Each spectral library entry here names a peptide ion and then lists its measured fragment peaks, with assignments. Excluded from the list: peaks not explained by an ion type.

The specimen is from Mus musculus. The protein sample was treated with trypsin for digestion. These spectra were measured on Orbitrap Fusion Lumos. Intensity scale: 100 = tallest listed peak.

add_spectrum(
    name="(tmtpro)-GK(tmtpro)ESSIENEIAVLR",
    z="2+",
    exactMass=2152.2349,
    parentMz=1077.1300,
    moz=[175.119, 288.203, 305.216, 458.314, 472.265, 571.394, 791.945, 814.478, 848.484, 848.984, 884.006, 1230.685],
    I=[100, 16, 29, 17, 14, 40, 23, 27, 18, 24, 17, 17],
    assignment=["y1+", "y2+", "whole tag", "y4+", "y8++", "y5+", "b9++", "y7+", "b10++", "b10++ isotope", "b11++", "y11+"]
)
How sure: confident